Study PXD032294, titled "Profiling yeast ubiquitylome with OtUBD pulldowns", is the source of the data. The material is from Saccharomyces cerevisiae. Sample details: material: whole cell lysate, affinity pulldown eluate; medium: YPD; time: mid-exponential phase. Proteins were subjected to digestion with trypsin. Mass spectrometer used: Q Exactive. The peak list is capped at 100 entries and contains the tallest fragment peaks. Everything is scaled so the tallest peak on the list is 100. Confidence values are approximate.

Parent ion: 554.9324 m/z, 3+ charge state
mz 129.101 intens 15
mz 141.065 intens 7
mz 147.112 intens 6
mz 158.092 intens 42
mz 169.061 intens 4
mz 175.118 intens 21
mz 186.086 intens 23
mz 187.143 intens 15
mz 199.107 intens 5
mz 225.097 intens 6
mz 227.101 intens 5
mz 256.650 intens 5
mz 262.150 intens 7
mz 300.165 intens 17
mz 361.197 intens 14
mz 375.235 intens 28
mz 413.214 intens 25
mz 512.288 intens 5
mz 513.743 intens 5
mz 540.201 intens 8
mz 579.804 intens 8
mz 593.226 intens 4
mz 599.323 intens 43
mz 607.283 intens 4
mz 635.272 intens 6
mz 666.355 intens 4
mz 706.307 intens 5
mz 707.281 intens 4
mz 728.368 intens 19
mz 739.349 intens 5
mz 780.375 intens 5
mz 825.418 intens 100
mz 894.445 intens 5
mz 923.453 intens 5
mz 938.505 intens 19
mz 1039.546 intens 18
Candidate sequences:
1. NADDAHTIPESHLSR (99%)
Formula: C68H107N23O26 | Calculated mass: 1661.7758 Da | Species: Saccharomyces cerevisiae | Observed mass: 1661.775 Da
Marked peaks: 158.092 (a2) | 169.061 (b2-NH3) | 175.118 (y1) | 186.086 (b2) | 199.107 (internal PE-CO) | 225.097 (internal SH) | 227.101 (internal PE) | 256.650 (y4^2) | 262.150 (y2) | 300.165 (y5^2) | 375.235 (y3) | 413.214 (y7^2) | 512.288 (y4) | 579.804 (y10-H2O^2) | 599.323 (y5) | 707.281 (b7-H2O) | 728.368 (y6) | 739.349 (y13^2) | 825.418 (y7) | 938.505 (y8) | 1039.546 (y9)